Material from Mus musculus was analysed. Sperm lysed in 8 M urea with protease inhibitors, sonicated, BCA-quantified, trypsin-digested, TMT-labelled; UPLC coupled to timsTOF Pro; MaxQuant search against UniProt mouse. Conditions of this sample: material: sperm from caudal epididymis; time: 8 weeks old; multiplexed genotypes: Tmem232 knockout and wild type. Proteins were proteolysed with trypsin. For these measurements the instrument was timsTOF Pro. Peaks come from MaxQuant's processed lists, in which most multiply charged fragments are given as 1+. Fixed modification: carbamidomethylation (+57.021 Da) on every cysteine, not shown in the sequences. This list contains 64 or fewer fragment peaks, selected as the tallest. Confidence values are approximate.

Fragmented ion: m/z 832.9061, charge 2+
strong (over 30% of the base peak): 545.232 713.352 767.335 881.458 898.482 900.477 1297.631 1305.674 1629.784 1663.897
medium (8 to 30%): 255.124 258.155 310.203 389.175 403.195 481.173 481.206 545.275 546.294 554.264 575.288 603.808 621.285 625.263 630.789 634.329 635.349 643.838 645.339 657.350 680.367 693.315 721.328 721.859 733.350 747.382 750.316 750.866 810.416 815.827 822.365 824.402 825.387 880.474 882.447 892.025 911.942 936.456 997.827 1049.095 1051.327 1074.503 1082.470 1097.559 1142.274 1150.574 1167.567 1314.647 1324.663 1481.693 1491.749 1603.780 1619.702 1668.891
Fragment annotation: 767.335 = y7, 680.367 = b6, 898.482 = b8 +FA, 1167.567 = b11 +PGD, 1314.647 = b12 +F, 721.859 = b13++ +Q, 481.206 = y4-NH3, 750.316 = y7-NH3, 810.416 = b7-NH3, 880.474 = b8-H2O, 881.458 = b8-NH3, 1150.574 = b11-NH3, 575.288 = b11-H2O++, 1297.631 = b12-NH3, 713.352 = b13-NH3++, 1481.693 = b14-H2O, 824.402 = p-NH3++, 545.232 = internal-PGDFQ
Peptide: QLISTHFAPGDFQGF
Conf.: leaning, 80%
Other candidates: something unlisted (doubtful, 20%)
Observed mass: 1663.798 Da